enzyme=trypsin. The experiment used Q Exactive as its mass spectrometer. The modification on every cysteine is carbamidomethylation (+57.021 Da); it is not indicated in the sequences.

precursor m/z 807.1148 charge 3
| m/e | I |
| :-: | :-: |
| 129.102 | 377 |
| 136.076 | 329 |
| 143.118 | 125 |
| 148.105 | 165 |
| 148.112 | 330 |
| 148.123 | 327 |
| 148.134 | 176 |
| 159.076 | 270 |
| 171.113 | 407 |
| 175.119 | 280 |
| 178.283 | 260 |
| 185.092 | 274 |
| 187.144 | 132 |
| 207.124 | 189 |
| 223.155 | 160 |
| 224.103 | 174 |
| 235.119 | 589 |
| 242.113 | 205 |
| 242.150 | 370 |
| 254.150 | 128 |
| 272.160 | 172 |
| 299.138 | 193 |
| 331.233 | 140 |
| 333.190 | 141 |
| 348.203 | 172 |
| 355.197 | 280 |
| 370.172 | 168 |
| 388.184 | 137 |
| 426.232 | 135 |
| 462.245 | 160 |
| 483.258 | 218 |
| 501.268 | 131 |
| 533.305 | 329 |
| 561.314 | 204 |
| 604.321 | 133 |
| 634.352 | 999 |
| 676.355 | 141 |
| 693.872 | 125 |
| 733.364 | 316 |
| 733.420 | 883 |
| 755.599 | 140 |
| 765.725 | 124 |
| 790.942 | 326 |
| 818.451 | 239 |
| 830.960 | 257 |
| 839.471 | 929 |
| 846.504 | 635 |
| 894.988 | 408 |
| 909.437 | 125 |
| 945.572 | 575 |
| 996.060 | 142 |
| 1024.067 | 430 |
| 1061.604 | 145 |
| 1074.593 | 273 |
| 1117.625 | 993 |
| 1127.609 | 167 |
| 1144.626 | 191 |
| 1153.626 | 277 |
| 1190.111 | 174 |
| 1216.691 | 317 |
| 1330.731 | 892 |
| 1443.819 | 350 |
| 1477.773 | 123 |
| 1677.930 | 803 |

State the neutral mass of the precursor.
From (m/z − 1.00728) × 3 we get 2418.323 Da.

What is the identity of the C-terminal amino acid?
R, that is, arginine.

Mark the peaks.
{"y1": 175.119, "y5": 533.305, "y6": 634.352, "y7": 733.420, "y8": 846.504, "y9": 945.572, "y11": 1117.625, "y12": 1216.691, "y13": 1330.731, "y14": 1443.819, "y15^2": 790.942, "y16": 1677.930, "y20^2": 1024.067, "y21^2": 1074.593, "y23^2": 1153.626, "b2": 171.113, "b3": 272.160, "b6": 501.268, "b9": 839.471, "y16-NH3^2": 830.960, "y17-NH3^2": 894.988, "y23-H2O^2": 1144.626, "b3-H2O": 254.150, "b4-H2O": 355.197, "b6-H2O": 483.258, "a2": 143.118, "internal GT": 159.076, "internal PH-CO": 207.124, "internal PH": 235.119, "internal IQ": 242.150, "internal PHI": 348.203, "internal PHIN": 462.245, "internal PHINV": 561.314}

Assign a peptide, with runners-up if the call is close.
1) IGTTGAIQPHINVGDVLVTTASVR - 99%

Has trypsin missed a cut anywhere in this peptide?
It has none.

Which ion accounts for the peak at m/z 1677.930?
The signal at m/z 1677.930 corresponds to y16, namely the last 16 residues (PHINVGDVLVTTASVR), charge 1+.

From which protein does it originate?
Uridine phosphorylase (udp, P12758), residues 92 to 115.